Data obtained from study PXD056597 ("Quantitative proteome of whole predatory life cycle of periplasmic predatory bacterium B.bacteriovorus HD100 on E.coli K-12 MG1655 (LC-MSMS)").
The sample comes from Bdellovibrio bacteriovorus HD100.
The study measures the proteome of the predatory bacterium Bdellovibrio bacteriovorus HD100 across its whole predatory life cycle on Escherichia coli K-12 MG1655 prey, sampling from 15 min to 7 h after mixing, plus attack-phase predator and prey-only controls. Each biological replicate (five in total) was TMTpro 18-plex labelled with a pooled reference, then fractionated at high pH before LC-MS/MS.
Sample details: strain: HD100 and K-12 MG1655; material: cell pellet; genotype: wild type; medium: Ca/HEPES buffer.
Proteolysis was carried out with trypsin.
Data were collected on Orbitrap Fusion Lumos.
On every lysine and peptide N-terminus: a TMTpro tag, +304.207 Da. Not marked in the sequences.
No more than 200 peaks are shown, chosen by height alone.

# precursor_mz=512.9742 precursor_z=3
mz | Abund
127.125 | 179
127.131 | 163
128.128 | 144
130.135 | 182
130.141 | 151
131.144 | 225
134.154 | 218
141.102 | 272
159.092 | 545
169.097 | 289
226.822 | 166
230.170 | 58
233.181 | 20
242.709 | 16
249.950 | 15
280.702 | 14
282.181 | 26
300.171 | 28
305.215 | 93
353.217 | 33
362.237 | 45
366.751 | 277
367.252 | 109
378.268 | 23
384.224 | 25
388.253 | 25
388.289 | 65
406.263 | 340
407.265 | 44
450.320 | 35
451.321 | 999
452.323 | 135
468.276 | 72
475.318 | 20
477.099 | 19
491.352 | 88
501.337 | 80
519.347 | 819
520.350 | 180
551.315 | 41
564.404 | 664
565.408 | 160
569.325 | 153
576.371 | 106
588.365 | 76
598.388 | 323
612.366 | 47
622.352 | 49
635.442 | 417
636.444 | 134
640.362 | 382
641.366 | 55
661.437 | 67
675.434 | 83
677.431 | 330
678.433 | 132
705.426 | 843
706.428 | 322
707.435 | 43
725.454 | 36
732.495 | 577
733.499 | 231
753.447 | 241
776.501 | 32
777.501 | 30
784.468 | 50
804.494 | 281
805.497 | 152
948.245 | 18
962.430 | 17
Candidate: YTALWFK
Chance of being right: 99%
Next best: n/a
PTMs: only the fixed ones
Formula: C64[13C]14H115N11[15N]4O16
Calculated mass: 1535.8997 Da
Error: +0.7 ppm
Matched intensity: 37%
Cleavages seen: 6 of 6
Source protein: Cytochrome c oxidase subunit 2 (ctaC, Q6MR15)
Protein positions: 167-173
Organism: Bdellovibrio bacteriovorus
Stretches of unproven order: none
Marked peaks:
reporter	127.125
reporter	127.131
reporter	128.128
reporter	130.135
reporter	130.141
reporter	131.144
reporter	134.154
W immonium	159.092
intact tag	305.215
y_3-NH3 2+	384.224
y_1	451.321
y_1 M+1	452.323
b_1	468.276
b_2-H2O	551.315
b_2	569.325
y_2	598.388
a_3	612.366
b_3-H2O	622.352
b_3	640.362
b_3 M+1	641.366
a_4	725.454
b_4	753.447
y_3	784.468